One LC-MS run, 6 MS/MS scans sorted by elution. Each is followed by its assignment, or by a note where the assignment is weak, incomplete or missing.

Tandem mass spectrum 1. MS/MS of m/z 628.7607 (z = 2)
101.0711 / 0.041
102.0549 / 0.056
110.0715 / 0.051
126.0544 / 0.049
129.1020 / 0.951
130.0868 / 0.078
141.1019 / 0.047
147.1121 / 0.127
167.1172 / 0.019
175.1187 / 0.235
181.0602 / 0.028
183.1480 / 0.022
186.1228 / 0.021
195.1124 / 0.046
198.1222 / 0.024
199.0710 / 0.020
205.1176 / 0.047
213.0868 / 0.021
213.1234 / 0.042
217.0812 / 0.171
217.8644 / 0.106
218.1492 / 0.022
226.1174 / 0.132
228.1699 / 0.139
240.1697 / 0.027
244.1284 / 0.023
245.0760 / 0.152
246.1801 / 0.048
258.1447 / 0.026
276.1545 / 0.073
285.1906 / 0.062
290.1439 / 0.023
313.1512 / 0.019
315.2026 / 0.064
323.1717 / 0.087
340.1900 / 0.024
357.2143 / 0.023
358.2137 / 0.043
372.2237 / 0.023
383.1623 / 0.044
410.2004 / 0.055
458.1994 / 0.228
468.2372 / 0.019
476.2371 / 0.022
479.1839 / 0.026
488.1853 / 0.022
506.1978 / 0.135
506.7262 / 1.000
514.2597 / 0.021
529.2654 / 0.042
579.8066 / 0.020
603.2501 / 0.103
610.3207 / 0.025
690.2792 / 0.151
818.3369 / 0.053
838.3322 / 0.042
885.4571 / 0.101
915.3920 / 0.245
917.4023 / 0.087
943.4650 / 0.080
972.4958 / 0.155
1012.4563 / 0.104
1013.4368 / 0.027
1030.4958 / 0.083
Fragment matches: none
First choice: no reliable match

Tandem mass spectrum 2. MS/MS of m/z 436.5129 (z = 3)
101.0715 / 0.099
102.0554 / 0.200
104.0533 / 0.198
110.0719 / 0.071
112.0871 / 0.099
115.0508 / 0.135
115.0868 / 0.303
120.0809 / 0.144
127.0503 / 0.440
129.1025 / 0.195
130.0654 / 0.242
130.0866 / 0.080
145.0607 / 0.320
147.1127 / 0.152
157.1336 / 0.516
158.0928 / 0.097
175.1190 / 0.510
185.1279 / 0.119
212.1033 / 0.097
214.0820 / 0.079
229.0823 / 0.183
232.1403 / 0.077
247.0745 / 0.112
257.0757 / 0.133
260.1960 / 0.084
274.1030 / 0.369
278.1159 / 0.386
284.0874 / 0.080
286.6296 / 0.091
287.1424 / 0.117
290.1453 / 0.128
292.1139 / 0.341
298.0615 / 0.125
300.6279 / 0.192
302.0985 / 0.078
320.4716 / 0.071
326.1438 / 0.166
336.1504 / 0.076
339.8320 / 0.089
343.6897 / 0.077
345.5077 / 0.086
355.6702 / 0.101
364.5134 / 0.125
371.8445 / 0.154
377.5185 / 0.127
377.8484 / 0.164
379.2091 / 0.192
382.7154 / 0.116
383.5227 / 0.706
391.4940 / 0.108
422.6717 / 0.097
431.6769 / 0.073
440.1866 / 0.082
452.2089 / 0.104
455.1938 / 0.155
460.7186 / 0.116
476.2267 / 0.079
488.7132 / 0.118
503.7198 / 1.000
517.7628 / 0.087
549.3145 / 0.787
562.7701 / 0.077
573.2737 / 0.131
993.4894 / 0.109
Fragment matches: none
First choice: no reliable match

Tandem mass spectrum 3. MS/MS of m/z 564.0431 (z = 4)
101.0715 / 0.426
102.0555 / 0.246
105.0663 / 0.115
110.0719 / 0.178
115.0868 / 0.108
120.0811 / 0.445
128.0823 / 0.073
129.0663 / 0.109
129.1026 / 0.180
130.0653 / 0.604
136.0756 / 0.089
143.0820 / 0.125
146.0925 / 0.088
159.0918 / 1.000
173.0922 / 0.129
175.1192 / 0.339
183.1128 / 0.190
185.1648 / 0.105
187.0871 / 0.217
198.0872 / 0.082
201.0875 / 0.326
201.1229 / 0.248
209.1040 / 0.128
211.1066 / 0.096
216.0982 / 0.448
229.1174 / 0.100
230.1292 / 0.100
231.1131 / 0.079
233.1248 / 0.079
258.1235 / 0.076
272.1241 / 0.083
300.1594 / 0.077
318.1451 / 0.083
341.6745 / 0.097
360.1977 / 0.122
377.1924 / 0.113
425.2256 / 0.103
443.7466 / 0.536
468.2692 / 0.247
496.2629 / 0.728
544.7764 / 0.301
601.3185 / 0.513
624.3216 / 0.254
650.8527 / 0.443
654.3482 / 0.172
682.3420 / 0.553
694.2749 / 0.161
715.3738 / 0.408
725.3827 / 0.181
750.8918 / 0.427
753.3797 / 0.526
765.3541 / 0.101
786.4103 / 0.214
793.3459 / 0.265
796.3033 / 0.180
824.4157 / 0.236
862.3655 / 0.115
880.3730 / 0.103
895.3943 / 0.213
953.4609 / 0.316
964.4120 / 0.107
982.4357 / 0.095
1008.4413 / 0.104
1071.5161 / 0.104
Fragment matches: none
First choice: unassigned

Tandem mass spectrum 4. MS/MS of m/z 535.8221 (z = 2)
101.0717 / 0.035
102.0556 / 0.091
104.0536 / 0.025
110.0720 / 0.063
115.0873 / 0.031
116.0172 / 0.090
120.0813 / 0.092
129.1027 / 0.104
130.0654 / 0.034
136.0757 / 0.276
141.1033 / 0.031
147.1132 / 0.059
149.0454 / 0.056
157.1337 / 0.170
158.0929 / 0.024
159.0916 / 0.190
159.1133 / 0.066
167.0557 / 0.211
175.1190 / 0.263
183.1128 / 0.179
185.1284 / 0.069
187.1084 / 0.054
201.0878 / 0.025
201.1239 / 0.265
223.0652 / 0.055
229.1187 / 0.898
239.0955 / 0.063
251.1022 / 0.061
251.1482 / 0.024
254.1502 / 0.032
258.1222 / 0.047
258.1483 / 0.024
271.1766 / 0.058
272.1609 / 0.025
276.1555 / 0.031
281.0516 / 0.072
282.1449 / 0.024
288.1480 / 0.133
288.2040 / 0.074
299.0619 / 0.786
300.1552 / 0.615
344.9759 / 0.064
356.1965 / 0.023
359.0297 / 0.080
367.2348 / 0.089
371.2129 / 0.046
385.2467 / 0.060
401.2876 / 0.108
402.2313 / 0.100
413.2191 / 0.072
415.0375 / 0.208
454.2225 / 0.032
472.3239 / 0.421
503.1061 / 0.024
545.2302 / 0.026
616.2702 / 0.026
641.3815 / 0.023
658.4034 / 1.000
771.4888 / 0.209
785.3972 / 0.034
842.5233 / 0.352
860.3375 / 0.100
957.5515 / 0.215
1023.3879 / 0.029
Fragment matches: y(1) +R at 175.12 | y(2) +L at 288.20 | y(3) +L at 401.29 | y(4) +A at 472.32 | y(5) +W at 658.40 | y(6) +L at 771.49 | y(7) +A at 842.52 | y(8) +D at 957.55 | b(2) +LD at 229.12 | b(3) +A at 300.16 | y(1)-NH3 at 158.09 | y(2)-NH3 at 271.18 | y(5)-NH3 at 641.38 | b(3)-H2O at 282.14 | a(2) at 201.12 | a(3) at 272.16 | internal AL-CO at 157.13 | internal AL at 185.13 | internal WA at 258.12 | Imm-W at 159.09
First choice: LDALWALLR
ID confidence: 99%
Order not fixed by the main ion series: none

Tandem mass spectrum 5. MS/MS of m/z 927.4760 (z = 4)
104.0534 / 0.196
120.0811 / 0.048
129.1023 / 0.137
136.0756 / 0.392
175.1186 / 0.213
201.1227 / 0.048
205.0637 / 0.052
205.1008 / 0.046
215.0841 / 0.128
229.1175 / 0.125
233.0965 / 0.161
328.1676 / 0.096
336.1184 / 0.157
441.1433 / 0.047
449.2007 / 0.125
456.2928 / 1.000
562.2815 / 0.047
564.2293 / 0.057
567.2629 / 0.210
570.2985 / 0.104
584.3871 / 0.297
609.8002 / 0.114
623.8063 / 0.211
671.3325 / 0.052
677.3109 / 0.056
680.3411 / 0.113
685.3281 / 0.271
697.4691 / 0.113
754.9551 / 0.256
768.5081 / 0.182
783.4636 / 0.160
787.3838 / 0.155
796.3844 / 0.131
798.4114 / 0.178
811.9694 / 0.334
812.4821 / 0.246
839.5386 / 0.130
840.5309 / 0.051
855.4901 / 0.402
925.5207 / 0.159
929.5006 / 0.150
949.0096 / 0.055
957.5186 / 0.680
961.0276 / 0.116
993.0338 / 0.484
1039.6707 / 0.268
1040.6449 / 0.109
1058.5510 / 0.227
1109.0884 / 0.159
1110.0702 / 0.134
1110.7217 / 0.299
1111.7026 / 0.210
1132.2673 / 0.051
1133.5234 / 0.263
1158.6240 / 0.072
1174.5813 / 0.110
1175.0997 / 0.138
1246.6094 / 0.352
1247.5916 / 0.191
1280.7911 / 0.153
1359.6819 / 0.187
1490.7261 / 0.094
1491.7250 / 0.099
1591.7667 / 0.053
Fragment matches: y(1) +R at 175.12 | y(4) +PAL at 456.29 | y(5) +K at 584.39 | y(6) +L at 697.47 | y(7) +A at 768.51 | y(8) +A at 839.54 | y(10) +IS at 1039.67 | y(13) +GLA at 1280.79 | y(15)++ +PM at 754.96 | y(16)++ +G at 783.46 | y(17)++ +G at 811.97 | y(18)++ +S at 855.49 | y(20)++ +GM[Oxidation] at 957.52 | y(21)++ +A at 993.03 | y(22)++ +M at 1058.55 | y(23)++ +T at 1109.09 | y(24)++ +M at 1174.58 | b(6) at 570.30 | b(7) +D at 685.33 | b(8) +L at 798.41 | b(11) +GYD at 1133.52 | b(11)++ at 567.26 | b(12) +L at 1246.61 | b(12)++ at 623.81 | b(13) +L at 1359.68 | b(13)++ at 680.34 | b(14) +M at 1490.73 | b(15) +T at 1591.77 | b(15)++ at 796.38 | y(20)-CH4SO++ at 925.52 | y(20)-NH3++ at 949.01 | b(13)-H2O++ at 671.33 | b(15)-H2O++ at 787.38 | internal IS at 201.12 | internal GM[Oxidation] at 205.06 | internal MT-CO at 205.10 | internal MT-H2O at 215.08 | internal ID at 229.12 | internal MT at 233.10 | internal GYD at 336.12 | internal DLGY at 449.20 | Imm-M at 104.05 | Imm-Y at 136.08 | b(14) iso1 at 1491.73
First choice: GRDGAIDLGYDLLMTMAGM[Oxidation]SGGPMGLAISAALKPALR
ID confidence: 98%
Order not fixed by the main ion series: G1-I6, G9-D11, G18-M19, P23-M24, G25-A27, I28-S29, P34-L36

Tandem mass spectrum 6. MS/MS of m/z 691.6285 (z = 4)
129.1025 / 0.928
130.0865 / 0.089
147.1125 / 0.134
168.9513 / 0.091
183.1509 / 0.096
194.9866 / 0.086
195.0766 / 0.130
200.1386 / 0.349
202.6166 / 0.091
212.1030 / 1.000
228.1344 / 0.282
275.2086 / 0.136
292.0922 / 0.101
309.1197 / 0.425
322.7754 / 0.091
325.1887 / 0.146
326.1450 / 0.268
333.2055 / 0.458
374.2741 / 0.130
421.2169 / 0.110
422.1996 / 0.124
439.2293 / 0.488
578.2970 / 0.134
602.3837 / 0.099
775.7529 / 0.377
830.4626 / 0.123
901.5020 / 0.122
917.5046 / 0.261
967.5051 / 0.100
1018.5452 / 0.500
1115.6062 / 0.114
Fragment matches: y(1) +K at 147.11 | y(2) +K at 275.21 | y(3) +V at 374.27 | y(5) +ID at 602.38 | y(7) +NN at 830.46 | y(8) +S at 917.50 | y(9) +T at 1018.55 | y(16)++ at 901.50 | y(21)+++ at 775.75 | b(2) +NP at 212.10 | b(3) +N at 326.15 | b(4) +L at 439.23 | b(18)++ at 967.51 | y(1)-H2O at 129.10 | y(1)-NH3 at 130.09 | b(2)-NH3 at 195.08 | b(3)-NH3 at 309.12 | b(4)-H2O at 421.22 | b(4)-NH3 at 422.20 | internal NL-CO at 200.14 | internal NL at 228.13 | internal PNL at 325.19
First choice: NPNLPPETVDSLKNILTSNNIDVKK
ID confidence: 90%
Order not fixed by the main ion series: N1-P2, P5-V9, D10-L16, I21-D22

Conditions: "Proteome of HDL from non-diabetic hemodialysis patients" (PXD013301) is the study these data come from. Material from Homo sapiens was analysed. The study characterises the protein composition of HDL particles isolated from plasma of non-diabetic hemodialysis patients and compares it with HDL from healthy potential kidney donors. Label-free quantification identifies HDL proteins that are more or less abundant in hemodialysis patients. Sample details: material: HDL from plasma; clinical group: hemodialysis, non-diabetic. Enzyme used for proteolysis: trypsin. Spectra from Q Exactive.